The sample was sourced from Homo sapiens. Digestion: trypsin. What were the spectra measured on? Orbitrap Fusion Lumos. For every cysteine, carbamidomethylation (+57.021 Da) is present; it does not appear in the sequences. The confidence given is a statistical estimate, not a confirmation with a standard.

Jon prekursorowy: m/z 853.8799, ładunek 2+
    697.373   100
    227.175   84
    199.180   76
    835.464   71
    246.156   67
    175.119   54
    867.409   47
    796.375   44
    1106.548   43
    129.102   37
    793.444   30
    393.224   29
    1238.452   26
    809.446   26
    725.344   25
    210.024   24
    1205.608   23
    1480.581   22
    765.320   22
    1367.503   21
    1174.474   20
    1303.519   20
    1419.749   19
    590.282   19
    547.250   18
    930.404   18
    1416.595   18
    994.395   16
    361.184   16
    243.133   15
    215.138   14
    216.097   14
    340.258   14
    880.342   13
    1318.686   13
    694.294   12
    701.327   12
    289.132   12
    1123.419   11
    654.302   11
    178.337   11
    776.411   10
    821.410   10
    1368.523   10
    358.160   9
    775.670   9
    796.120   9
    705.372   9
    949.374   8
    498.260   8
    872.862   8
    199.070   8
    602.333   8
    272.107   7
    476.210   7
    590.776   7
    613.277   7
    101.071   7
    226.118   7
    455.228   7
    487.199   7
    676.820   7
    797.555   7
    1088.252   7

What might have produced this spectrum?
- IILEDENDAM(+15.99)ADADR (99%)

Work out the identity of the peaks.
[(175.12, "y1"), (361.18, "y3"), (476.21, "y4"), (547.25, "y5"), (694.29, "y6"), (765.32, "y7"), (880.34, "y8"), (994.40, "y9"), (1123.42, "y10"), (1238.45, "y11"), (1367.50, "y12"), (1480.58, "y13"), (227.18, "b2"), (340.26, "b3"), (1416.60, "y13-CH4SO"), (199.18, "a2"), (358.16, "int LED")]

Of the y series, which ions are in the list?
y1, y3, y4, y5, y6, y7, y8, y9, y10, y11, y12 and y13.

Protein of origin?
Protein MENT (MENT, Q9BUN1), residues 62 to 76.

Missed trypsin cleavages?
Missed cleavages: none.